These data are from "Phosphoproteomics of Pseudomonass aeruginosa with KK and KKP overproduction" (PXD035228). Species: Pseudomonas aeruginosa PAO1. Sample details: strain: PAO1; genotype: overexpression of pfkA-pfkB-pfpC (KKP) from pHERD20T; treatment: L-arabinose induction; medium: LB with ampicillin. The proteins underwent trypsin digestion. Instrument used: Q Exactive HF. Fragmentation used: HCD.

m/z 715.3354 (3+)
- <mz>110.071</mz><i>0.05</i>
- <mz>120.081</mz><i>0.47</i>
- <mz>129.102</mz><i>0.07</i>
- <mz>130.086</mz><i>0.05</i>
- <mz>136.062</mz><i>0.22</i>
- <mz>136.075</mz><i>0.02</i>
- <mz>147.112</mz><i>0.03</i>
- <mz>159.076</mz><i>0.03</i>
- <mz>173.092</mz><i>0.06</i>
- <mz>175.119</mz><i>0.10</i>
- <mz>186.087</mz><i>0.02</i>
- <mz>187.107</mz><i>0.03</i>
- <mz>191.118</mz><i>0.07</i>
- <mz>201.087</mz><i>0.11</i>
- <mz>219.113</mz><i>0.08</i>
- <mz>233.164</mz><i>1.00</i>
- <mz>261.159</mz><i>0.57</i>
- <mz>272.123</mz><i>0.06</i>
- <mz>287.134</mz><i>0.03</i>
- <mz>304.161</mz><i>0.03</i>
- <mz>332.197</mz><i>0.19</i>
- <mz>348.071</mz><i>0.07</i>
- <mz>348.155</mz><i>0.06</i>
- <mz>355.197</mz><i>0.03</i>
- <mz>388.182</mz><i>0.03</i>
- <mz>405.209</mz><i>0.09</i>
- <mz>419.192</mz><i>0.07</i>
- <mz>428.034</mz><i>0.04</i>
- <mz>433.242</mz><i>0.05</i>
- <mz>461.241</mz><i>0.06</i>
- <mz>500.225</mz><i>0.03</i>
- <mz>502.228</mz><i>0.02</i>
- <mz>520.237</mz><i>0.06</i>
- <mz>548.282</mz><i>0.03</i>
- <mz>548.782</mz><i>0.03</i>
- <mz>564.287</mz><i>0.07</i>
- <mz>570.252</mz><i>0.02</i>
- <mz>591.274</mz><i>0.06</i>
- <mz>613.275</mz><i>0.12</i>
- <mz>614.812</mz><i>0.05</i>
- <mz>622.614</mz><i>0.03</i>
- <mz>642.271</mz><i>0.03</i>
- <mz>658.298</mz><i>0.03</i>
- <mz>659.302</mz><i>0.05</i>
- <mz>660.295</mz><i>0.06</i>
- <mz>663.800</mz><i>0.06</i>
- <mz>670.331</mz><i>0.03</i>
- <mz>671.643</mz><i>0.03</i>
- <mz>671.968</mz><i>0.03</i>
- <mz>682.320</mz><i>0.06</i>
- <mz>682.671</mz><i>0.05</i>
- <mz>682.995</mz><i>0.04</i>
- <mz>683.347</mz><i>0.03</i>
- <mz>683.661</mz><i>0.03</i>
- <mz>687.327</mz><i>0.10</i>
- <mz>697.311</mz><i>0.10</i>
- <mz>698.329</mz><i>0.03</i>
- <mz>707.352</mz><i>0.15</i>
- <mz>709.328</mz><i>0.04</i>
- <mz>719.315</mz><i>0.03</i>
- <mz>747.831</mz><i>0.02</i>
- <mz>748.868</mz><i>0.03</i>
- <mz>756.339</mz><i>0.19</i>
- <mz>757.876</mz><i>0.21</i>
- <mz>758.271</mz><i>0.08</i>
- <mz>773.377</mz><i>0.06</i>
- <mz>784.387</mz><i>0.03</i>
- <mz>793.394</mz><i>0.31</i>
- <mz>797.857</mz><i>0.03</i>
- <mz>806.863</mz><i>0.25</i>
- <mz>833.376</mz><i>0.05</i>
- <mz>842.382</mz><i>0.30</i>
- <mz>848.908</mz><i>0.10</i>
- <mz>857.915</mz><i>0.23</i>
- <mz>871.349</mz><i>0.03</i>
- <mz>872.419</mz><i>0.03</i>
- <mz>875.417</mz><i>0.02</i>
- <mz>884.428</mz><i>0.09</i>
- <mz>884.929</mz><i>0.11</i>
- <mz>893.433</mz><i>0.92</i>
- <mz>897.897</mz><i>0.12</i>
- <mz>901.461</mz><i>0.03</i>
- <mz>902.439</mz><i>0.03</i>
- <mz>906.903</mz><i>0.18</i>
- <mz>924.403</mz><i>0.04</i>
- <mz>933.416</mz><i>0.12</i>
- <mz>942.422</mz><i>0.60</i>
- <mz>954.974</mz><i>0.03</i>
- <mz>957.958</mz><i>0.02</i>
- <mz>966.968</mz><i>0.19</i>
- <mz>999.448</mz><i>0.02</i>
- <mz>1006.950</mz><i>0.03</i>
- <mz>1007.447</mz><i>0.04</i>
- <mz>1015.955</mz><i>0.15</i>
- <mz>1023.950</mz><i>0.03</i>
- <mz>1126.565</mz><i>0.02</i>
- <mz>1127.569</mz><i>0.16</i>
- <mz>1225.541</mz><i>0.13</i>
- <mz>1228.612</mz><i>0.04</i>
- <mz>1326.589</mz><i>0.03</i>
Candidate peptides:
#1 IFAEATGQTPEKIS[Phospho]ADTER, high
PTMs: phosphorylation on S14
Molecular formula: C88H143N24O36P
Calculated monoisotopic mass: 2142.9834 Da
Mass error: +0.4 ppm
Explained intensity: 82%
Backbone bonds with an ion: 16 of 18
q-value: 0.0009
Protein match: ATP-dependent Clp protease proteolytic subunit 2 (clpP2, Q9HYR9)
Residues: 153-171
Protein's organism: Pseudomonas aeruginosa
Precursor neutral mass: 2142.984 Da
Interpreted peaks: 175.119 y1, 304.161 y2, 405.209 y3, 520.237 y4, 591.274 y5, 758.271 y6, 871.349 y7, 999.448 y8, 500.225 y8++, 1225.541 y10, 613.275 y10++, 1326.589 y11, 663.800 y11++, 756.339 y13++, 806.863 y14++, 842.382 y15++, 906.903 y16++, 942.422 y17++, 1015.955 y18++, 261.159 b2, 332.197 b3, 461.241 b4, 287.134 y2-NH3, 388.182 y3-NH3, 502.228 y4-H2O, 660.295 y6-H3PO4, 773.377 y7-H3PO4, 1127.569 y10-H3PO4, 564.287 y10-H3PO4++, 1228.612 y11-H3PO4, 614.812 y11-H3PO4++, 719.315 y12-NH3++, 707.352 y13-H3PO4++, 747.831 y13-NH3++, 757.876 y14-H3PO4++, 797.857 y14-H2O++, 793.394 y15-H3PO4++, 833.376 y15-H2O++, 857.915 y16-H3PO4++, 897.897 y16-H2O++, 893.433 y17-H3PO4++, 933.416 y17-H2O++, 966.968 y18-H3PO4++, 1006.950 y18-H2O++, 1007.447 y18-NH3++, 233.164 a2, 433.242 a4, 682.671 precursor-H3PO4+++, 709.328 precursor-H2O+++, 159.076 int TG, 173.092 int AT, 186.087 int GQ, 191.118 int FA-CO, 201.087 int AE, 219.113 int FA, 272.123 int AEA, 348.155 int FAE, 355.197 int PEK, 419.192 int FAEA, 120.081 imm(F)